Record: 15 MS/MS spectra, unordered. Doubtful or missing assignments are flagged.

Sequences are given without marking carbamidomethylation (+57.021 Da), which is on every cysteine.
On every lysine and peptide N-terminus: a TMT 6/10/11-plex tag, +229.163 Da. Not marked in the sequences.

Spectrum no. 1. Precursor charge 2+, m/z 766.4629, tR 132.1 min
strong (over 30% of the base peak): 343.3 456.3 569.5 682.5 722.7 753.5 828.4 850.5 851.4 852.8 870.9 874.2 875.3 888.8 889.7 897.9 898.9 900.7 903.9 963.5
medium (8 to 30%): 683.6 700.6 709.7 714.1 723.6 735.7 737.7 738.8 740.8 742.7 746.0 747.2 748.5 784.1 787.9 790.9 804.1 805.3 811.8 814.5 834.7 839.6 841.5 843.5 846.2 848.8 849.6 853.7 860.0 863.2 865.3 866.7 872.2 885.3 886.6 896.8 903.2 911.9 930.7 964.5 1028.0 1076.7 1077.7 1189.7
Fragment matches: 850.5 (y8); 963.5 (y9 +L); 1076.7 (y10 +I); 1189.7 (y11 +L); 343.3 (b1 +L); 456.3 (b2 +L); 569.5 (b3 +I); 682.5 (b4 +L); 839.6 (a7); 683.6 (b4 isotope); 851.4 (y8 isotope); 964.5 (y9 isotope); 1077.7 (y10 isotope)
Plausible peptides: {"LLILGGANVNYR": "90%"}
Modified residues: only the fixed ones; Precursor mass error: +1.8 ppm; Protein: Protein TANC1 (TANC1, Q9C0D5)

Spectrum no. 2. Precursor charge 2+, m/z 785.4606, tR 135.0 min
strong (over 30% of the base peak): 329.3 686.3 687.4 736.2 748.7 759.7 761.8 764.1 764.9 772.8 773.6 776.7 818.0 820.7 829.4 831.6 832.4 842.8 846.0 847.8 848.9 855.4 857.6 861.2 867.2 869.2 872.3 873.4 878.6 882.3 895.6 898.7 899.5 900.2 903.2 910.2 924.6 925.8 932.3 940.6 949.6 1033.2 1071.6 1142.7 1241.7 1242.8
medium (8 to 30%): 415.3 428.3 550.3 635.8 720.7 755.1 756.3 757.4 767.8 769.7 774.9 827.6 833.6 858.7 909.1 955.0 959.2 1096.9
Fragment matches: 940.6 (y9); 1071.6 (y10 +M); 1142.7 (y11 +A); 1241.7 (y12 +V); 329.3 (b1 +V); 428.3 (b2 +V); 687.4 (b5 +AMG); 857.6 (b7 +VA); 776.7 (parent-H2O++); 858.7 (b7 isotope); 1242.8 (y12 isotope)
Plausible peptides: {"VVAMGVAPWGVVR": "90%"}
Modified residues: only the fixed ones; Precursor mass error: +0.2 ppm; Protein: Transient receptor potential cation channel subfamily M member 4 (TRPM4, Q8TD43)

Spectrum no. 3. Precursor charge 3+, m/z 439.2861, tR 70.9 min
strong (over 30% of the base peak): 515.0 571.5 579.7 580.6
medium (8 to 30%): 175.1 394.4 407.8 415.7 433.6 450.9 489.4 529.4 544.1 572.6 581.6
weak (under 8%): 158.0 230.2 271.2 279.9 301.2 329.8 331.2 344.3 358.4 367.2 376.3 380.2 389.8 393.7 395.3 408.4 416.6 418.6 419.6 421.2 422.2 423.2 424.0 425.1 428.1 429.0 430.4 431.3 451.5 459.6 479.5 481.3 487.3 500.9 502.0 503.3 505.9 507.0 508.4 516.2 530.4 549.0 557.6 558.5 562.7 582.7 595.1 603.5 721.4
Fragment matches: 175.1 (y1 +R); 529.4 (y4 +IQL); 301.2 (b1 +A); 394.4 (b3++ +KE); 450.9 (b4++ +I); 515.0 (b5++ +Q); 571.5 (b6++ +L); 433.6 (parent-H2O+++); 530.4 (y4 isotope)
Plausible peptides: {"AKEIQLR": "95%"}
Modified residues: only the fixed ones; Precursor mass error: -1.9 ppm; Protein: Fibronectin type-III domain-containing protein 3A (FNDC3A, Q9Y2H6)

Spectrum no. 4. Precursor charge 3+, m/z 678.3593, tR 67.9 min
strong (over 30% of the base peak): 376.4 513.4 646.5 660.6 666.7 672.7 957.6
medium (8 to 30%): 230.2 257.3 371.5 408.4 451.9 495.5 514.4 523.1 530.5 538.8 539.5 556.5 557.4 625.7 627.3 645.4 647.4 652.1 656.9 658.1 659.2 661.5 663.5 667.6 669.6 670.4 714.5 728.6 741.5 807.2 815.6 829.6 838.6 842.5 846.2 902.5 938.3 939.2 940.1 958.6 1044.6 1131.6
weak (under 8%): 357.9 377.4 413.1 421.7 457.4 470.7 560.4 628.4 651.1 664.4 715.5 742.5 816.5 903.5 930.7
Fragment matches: 376.4 (y1 +K); 513.4 (y2 +H); 257.3 (y2++); 627.3 (y3 +N); 714.5 (y4 +S); 357.9 (y4++); 815.6 (y5 +T); 408.4 (y5++); 902.5 (y6 +S); 451.9 (y6++); 495.5 (y7++ +S); 538.8 (y8++ +S); 646.5 (y10++ +TD); 846.2 (y14++); 457.4 (b2 +LN); 556.5 (b3 +V); 670.4 (b4 +N); 741.5 (b5 +A); 842.5 (b6 +T); 957.6 (b7 +D); 1044.6 (b8 +S); 523.1 (b8++); 1131.6 (b9 +S); 660.6 (b11++ +ST); 829.6 (b14++ +SNH); 672.7 (parent-H2O+++); 377.4 (y1 isotope); 514.4 (y2 isotope); 628.4 (y3 isotope); 715.5 (y4 isotope); 742.5 (b5 isotope); 816.5 (y5 isotope); 903.5 (y6 isotope); 958.6 (b7 isotope)
Plausible peptides: {"LNVNATDSSSTSNHK": "99%"}
Modified residues: only the fixed ones; Precursor mass error: -1.5 ppm; Protein: General transcription factor IIH subunit 1 (GTF2H1, P32780)

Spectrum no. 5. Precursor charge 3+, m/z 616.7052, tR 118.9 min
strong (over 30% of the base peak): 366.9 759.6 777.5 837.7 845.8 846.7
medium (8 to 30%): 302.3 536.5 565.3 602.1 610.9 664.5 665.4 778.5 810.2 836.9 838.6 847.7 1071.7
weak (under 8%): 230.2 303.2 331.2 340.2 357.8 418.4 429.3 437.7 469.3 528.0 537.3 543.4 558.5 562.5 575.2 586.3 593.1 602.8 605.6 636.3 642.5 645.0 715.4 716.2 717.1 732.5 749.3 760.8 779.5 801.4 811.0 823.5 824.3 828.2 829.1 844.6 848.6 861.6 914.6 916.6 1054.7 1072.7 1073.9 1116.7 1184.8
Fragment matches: 302.3 (y3++ +AKR); 732.5 (y4 +E); 366.9 (y4++); 861.6 (y5 +E); 1071.7 (y7 +PL); 536.5 (y7++); 1184.8 (y8 +L); 593.1 (y8++); 642.5 (y9++ +V); 716.2 (y10++ +F); 759.6 (y11++ +S); 331.2 (b1 +T); 418.4 (b2 +S); 565.3 (b3 +F); 664.5 (b4 +V); 777.5 (b5 +L); 1116.7 (b8 +PLE); 837.7 (b11++ +EAK); 610.9 (parent-H2O+++); 665.4 (b4 isotope); 778.5 (b5 isotope); 1072.7 (y7 isotope)
Plausible peptides: {"TSFVLPLEEAKR": "99%"}
Modified residues: only the fixed ones; Precursor mass error: +0.8 ppm; Protein: S-adenosylmethionine-dependent nucleotide dehydratase RSAD2 (RSAD2, Q8WXG1)

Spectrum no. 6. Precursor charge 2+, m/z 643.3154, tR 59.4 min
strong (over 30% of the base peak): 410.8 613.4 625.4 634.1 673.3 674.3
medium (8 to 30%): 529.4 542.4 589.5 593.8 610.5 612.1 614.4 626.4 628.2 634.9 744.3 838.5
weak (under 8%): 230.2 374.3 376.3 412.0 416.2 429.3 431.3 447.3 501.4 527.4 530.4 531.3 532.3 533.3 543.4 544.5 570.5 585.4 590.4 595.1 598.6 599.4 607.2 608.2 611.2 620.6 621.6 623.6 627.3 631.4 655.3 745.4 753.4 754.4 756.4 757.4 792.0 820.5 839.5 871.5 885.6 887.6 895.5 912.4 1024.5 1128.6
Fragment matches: 673.3 (y7); 744.3 (y8 +A); 912.4 (y10 +PA); 374.3 (b2 +GS); 542.4 (b4 +PA); 613.4 (b5 +A); 895.5 (b8 +PGQ); 1024.5 (b9 +E); 655.3 (y7-H2O); 585.4 (a5); 634.1 (parent-H2O++); 543.4 (b4 isotope); 614.4 (b5 isotope); 674.3 (y7 isotope); 745.4 (y8 isotope)
Plausible peptides: {"GSPAAPGQEDGA": "90%"}
Modified residues: only the fixed ones; Precursor mass error: +1.0 ppm; Protein: Tyrosine-protein kinase receptor UFO (AXL, P30530)

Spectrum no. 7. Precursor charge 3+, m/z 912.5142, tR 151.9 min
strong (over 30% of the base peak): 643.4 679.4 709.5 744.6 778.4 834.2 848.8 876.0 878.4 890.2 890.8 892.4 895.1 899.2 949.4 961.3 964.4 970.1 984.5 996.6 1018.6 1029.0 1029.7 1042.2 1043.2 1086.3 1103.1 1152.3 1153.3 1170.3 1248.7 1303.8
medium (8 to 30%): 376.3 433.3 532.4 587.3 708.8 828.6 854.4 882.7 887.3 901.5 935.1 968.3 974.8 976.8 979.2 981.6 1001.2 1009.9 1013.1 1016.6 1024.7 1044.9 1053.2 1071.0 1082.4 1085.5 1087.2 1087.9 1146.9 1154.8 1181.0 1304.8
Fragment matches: 376.3 (y1 +K); 433.3 (y2 +G); 532.4 (y3 +V); 679.4 (y4 +F); 1018.6 (y7 +PLE); 1248.7 (y9 +DD); 1303.8 (b9); 744.6 (b11++ +LA); 964.4 (b15++); 1029.0 (b16++ +E); 1152.3 (b18++ +FV); 899.2 (b14-H2O++); 1181.0 (b19++ or y19-H2O++); 1304.8 (b9 isotope)
Plausible peptides: {"QVLDQYLTLLADDPLEFVGK": "90%"}
Modified residues: only the fixed ones; Precursor mass error: +0.3 ppm; Protein: DNA-directed RNA polymerase III subunit RPC3 (POLR3C, Q9BUI4)

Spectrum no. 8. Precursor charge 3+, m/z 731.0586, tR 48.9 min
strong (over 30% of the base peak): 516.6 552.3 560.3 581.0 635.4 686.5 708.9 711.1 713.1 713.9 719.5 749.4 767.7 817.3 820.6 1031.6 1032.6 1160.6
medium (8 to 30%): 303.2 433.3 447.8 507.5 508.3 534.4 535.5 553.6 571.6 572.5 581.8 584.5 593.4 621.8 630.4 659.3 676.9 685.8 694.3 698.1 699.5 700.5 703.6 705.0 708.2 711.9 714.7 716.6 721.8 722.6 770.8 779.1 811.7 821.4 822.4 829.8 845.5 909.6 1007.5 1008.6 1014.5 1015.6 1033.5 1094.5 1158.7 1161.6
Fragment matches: 433.3 (y2 +GK); 534.4 (y3 +T); 635.4 (y4 +T); 749.4 (y5 +N); 1031.6 (y8 +PNA); 516.6 (y8++); 552.3 (b3 +GHQ); 817.3 (b6 +PPA); 1160.6 (b9 +SQQ); 581.0 (b9++); 686.5 (b11++ +PN); 721.8 (b12++ +A); 779.1 (b13++ +N); 713.1 (b12-H2O++); 820.6 (y14++ or y6); 1161.6 (b9 isotope)
Plausible peptides: {"GHQPPASQQPNANTTGK": "99%"}
Modified residues: only the fixed ones; Precursor mass error: -0.3 ppm; Protein: Ubiquitin carboxyl-terminal hydrolase 31 (USP31, Q70CQ4)

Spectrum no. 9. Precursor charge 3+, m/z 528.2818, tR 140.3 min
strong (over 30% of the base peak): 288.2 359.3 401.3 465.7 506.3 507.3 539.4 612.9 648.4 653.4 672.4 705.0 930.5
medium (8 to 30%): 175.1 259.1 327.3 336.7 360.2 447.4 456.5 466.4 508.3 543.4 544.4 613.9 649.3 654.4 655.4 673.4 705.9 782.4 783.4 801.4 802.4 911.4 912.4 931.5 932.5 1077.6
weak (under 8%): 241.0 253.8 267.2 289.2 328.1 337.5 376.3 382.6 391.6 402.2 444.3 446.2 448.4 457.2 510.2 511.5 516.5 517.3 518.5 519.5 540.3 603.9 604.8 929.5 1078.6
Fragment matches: 175.1 (y1 +R); 288.2 (y2 +L); 359.3 (y3 +A); 506.3 (y4 +F); 253.8 (y4++); 653.4 (y5 +F); 327.3 (y5++); 782.4 (y6 +E); 911.4 (y7 +E); 456.5 (y7++); 444.3 (b2 +VD); 543.4 (b3 +V); 672.4 (b4 +E); 336.7 (b4++); 801.4 (b5 +E); 401.3 (b5++); 930.5 (b6 +E); 465.7 (b6++); 1077.6 (b7 +F); 539.4 (b7++); 612.9 (b8++ +F); 648.4 (b9++ +A); 705.0 (b10++ +L); 447.4 (y7-H2O++); 603.9 (b8-H2O++); 360.2 (y3 isotope); 507.3 (y4 isotope); 544.4 (b3 isotope); 673.4 (b4 isotope); 802.4 (b5 isotope); 931.5 (b6 isotope); 1078.6 (b7 isotope)
Plausible peptides: {"VDVEEEFFALR": "99%"}
Modified residues: only the fixed ones; Precursor mass error: -0.4 ppm; Protein: Proliferation marker protein Ki-67 (MKI67, P46013)

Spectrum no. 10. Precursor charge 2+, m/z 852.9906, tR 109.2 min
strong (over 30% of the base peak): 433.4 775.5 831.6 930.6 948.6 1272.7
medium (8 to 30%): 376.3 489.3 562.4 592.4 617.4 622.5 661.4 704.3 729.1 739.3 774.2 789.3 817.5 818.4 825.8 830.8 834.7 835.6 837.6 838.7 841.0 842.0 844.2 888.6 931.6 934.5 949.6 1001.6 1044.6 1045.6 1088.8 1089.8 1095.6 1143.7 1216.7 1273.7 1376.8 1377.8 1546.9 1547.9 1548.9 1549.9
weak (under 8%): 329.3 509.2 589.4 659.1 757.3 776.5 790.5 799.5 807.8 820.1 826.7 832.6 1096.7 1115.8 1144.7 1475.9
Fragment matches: 376.3 (y1 +K); 433.4 (y2 +G); 562.4 (y3 +E); 661.4 (y4 +V); 775.5 (y5 +N); 888.6 (y6 +I); 1001.6 (y7 +L); 1088.8 (y8 +S); 1216.7 (y9 +Q); 1376.8 (y10 +C); 329.3 (b1 +V); 489.3 (b2 +C); 617.4 (b3 +Q); 704.3 (b4 +S); 817.5 (b5 +L); 930.6 (b6 +I); 1044.6 (b7 +N); 1143.7 (b8 +V); 1272.7 (b9 +E); 799.5 (b5-H2O); 589.4 (a3); 1115.8 (a8); 844.2 (parent-H2O++); 776.5 (y5 isotope); 818.4 (b5 isotope); 931.6 (b6 isotope); 1045.6 (b7 isotope); 1089.8 (y8 isotope); 1144.7 (b8 isotope); 1273.7 (b9 isotope); 1377.8 (y10 isotope)
Plausible peptides: {"VCQSLINVEGK": "99%"}
Modified residues: only the fixed ones; Precursor mass error: +1.2 ppm; Protein: Type 1 phosphatidylinositol 4,5-bisphosphate 4-phosphatase (PIP4P1, Q86T03)

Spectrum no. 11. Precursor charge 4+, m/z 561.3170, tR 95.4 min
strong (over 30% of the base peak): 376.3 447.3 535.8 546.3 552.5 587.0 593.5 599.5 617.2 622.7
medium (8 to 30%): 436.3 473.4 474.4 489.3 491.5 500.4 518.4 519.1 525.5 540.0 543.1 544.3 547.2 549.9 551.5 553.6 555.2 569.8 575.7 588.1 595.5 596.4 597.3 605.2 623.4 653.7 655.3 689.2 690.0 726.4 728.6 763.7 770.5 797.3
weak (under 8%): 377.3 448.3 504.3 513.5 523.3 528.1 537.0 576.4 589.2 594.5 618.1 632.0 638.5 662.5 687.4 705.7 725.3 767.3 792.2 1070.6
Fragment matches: 376.3 (y1 +K); 447.3 (y2 +A); 518.4 (y3 +A); 587.0 (y11++); 622.7 (y12++ +A); 770.5 (b5); 1070.6 (b8 +TQA); 535.8 (b8++); 655.3 (b11++ +PAA); 500.4 (y3-H2O or b7++); 377.3 (y1 isotope); 448.3 (y2 isotope)
Plausible peptides: {"LEVAQTQAPAATGGEAAAK": "90%"}
Modified residues: only the fixed ones; Precursor mass error: +0.8 ppm; Protein: Protein AHNAK2 (AHNAK2, Q8IVF2)

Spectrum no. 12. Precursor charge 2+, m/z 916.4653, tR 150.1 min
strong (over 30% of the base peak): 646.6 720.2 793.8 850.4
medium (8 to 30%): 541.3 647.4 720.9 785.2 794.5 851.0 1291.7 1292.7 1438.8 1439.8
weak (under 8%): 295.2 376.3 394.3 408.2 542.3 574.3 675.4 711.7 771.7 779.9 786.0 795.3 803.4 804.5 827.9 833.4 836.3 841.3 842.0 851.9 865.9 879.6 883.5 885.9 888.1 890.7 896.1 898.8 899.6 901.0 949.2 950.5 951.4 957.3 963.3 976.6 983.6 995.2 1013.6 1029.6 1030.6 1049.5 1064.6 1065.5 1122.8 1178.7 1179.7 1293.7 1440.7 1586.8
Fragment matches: 394.3 (y3 +FLD); 541.3 (y4 +F); 1029.6 (y8); 574.3 (b3 +LCA); 675.4 (b4 +T); 803.4 (b5 +Q); 950.5 (b6 +F); 1064.6 (b7 +N); 1178.7 (b8 +N); 1291.7 (b9 +I); 1438.8 (b10 +F); 376.3 (y3-H2O); 1030.6 (y8 isotope); 1065.5 (b7 isotope)
Plausible peptides: {"LCATQFNNIFFLD": "90%"}
Modified residues: only the fixed ones; Precursor mass error: -0.9 ppm; Protein: Vacuolar fusion protein CCZ1 homolog (CCZ1, P86791)

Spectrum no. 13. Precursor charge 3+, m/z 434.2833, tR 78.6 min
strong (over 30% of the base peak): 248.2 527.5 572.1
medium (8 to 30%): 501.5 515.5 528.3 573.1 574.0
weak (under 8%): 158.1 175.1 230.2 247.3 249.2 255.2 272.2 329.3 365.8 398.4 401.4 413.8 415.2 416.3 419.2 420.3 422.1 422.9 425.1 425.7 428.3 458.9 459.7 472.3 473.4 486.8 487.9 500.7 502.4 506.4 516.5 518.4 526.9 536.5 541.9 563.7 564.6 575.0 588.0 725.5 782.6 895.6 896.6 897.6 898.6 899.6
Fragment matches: 458.9 (b4++); 515.5 (b5++ +I); 255.2 (y2-NH3)
Plausible peptides: {"ELKSIPR": "45%", "EIKSLPR": "45%"}
Mass alone cannot separate the I and L versions.

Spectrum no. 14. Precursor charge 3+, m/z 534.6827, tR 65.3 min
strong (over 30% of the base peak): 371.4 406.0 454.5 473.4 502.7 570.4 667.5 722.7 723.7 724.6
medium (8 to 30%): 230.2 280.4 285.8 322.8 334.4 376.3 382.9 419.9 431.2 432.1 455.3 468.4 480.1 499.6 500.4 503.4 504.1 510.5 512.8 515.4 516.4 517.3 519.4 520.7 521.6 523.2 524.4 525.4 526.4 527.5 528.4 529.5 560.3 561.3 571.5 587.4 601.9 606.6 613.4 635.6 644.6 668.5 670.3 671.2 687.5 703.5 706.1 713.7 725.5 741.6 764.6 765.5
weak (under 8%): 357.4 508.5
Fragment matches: 376.3 (y1 +K); 473.4 (y2 +P); 570.4 (y3 +P); 667.5 (y4 +P); 334.4 (y4++); 382.9 (y5++ +P); 431.2 (y6++ +P); 480.1 (y7++ +P); 587.4 (b1 +K); 644.6 (b2 +G); 322.8 (b2++); 741.6 (b3 +P); 371.4 (b3++); 419.9 (b4++ +P); 468.4 (b5++ +P); 571.5 (y3 isotope); 668.5 (y4 isotope)
Plausible peptides: {"KGPPPPPPK": "99%"}
Modified residues: only the fixed ones; Precursor mass error: -0.7 ppm

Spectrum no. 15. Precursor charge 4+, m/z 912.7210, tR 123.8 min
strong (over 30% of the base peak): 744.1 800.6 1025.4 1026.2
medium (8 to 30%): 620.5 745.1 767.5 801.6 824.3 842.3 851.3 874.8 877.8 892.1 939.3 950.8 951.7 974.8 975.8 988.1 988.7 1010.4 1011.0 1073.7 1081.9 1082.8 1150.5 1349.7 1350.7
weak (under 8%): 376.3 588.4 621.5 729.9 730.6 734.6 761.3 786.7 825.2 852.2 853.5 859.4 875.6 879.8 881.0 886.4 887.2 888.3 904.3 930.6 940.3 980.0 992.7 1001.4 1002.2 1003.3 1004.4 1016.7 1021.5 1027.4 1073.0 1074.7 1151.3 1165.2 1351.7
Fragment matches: 376.3 (y1 +K); 620.5 (y3 +PF); 734.6 (y4 +N); 824.3 (y13++); 939.3 (y15++ +ET); 974.8 (y16++ +A); 1025.4 (y17++ +T); 1081.9 (y18++ +I); 1150.5 (y19++ +H); 767.5 (y19+++); 988.7 (y25+++); 588.4 (b4); 1073.7 (b9); 1349.7 (b11 +FE); 744.1 (b12++ +H); 851.3 (b14++ +IT); 1010.4 (b27+++); 877.8 (b15-H2O++); 800.6 (b6 or b13++); 874.8 (y14++ or b23-H2O+++); 621.5 (y3 isotope); 1074.7 (b9 isotope); 1350.7 (b11 isotope)
Plausible peptides: {"ASLSPDASDFEHITAETPSRPLSSTSNPFK": "90%"}
Modified residues: only the fixed ones; Precursor mass error: +0.8 ppm; Protein: Cytospin-B (SPECC1, Q5M775)

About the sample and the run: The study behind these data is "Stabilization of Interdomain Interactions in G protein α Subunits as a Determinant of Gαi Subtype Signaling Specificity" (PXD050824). The sample is from Homo sapiens. Proteolysis was carried out with trypsin. Tandem mass spectra were obtained on Orbitrap Fusion by means of CID fragmentation. Fragments were measured at unit resolution, so match them within 0.5 m/z.